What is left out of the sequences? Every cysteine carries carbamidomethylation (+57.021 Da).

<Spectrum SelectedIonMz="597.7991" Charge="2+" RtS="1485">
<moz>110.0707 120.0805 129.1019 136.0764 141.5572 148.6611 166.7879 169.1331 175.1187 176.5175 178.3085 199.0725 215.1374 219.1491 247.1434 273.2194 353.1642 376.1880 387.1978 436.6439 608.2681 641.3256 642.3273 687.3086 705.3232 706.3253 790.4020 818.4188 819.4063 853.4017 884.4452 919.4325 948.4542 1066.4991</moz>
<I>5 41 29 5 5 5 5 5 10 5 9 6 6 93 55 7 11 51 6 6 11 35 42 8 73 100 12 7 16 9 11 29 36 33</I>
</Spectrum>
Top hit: VFEIGLCSNR
Estimated confidence: 98%
Modified residues: only the fixed ones
Elemental formula: C51H83N15O16S
Theoretical neutral mass: 1193.5863 Da
Error: -2.2 ppm
Share of listed intensity explained: 51%
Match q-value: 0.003
Cleavage: one end was not made by the enzyme
Residues the ladder does not order: V1-F2, G5-C7, S8-N9
Peak assignments: y1 at 175.1187, y6 at 706.3253, y8 at 948.4542, b2 at 247.1434, b3 at 376.1880, b7 at 819.4063, a2 at 219.1491, imm(F) at 120.0805

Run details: The sample was sourced from Homo sapiens. Experimental condition: strain: HEK293T; material: cell lysate immunoprecipitate; genotype: Flag-DCLK1 overexpression; extract: co-immunoprecipitation. Peptides were produced with trypsin as the protease. Fragmentation was carried out by HCD, with Q Exactive Plus as the instrument.